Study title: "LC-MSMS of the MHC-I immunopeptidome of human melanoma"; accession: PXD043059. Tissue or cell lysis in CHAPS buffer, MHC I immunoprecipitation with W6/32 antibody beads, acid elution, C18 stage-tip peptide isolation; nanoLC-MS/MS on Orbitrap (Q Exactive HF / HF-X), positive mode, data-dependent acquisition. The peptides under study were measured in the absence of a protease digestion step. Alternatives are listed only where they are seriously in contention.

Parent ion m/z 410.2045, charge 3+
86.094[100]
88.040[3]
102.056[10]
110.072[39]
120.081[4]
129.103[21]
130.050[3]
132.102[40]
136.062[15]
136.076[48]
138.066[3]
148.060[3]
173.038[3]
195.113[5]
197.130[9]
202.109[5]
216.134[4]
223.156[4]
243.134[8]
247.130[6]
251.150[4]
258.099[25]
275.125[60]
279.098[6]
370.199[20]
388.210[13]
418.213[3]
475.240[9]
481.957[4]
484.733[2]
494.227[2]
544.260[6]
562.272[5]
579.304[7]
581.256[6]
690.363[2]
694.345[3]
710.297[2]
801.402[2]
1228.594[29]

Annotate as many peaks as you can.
{"y1 +L": 132.102, "b2 +HH": 275.125, "b2++": 138.066, "b3 +I": 388.210, "b4 +S": 475.240, "b5 +S": 562.272, "b6 +K": 690.363, "b8++ +YD": 484.733, "y2-H2O": 243.134, "b3-H2O": 370.199, "b5-H2O": 544.260, "b7-H2O++": 418.213, "a2": 247.130, "parent": 1228.594, "int SK": 216.134, "int HI-CO": 223.156, "int HI": 251.150, "int YD": 279.098, "int SKYD": 494.227, "L/I immonium": 86.094, "D immonium": 88.040, "E immonium": 102.056, "H immonium": 110.072, "Y immonium": 136.076}

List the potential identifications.
HHISSKYDEL
Match probability: 0.99

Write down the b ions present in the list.
b2, b3, b4, b5, b6 and b8.